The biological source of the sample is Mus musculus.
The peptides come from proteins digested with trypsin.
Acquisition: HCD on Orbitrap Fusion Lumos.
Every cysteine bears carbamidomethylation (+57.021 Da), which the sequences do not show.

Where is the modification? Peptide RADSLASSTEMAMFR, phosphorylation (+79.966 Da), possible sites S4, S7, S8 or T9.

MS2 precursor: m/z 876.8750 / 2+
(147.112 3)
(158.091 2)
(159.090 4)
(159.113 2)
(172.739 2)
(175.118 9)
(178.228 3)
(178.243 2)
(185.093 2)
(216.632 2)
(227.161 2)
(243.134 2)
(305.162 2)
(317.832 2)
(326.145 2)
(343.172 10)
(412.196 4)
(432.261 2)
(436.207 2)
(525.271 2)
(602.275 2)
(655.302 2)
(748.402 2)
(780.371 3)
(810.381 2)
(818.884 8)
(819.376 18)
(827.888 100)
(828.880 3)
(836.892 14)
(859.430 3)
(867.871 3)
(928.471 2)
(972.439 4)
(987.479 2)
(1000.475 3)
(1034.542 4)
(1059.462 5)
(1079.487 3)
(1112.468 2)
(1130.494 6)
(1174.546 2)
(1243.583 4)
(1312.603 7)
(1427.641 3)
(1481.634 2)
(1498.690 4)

RADS[+79.9663]LASSTEMAMFR, modified at S4. y9 at 1059.462, y10 at 1130.494 and y11 at 1243.583: consistent with S4, not with S7. y8 at 972.439, y9 at 1059.462 and y10 at 1130.494: consistent with S4, not with S8. Supporting ion data: y8 at 972.439, y9 at 1059.462 and y10 at 1130.494. Fit: S4, not T9.

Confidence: secure
Matched peaks: y1-NH3 = 158.09; y1 = 175.12; y2-NH3 = 305.16; b3-NH3 = 326.15; b3 = 343.17; b4-H3PO4 = 412.20; y3-NH3 = 436.21; b5-H3PO4 = 525.27; y5 = 655.30; parent-H3PO4++ = 827.89; parent-H2O++ = 867.87; y8 = 972.44; b10-H3PO4 = 1000.48; y9 = 1059.46; y10-H2O = 1112.47; y10 = 1130.49; y11 = 1243.58; y12-H3PO4 = 1312.60; y13-H3PO4 = 1427.64; y14-H3PO4 = 1498.69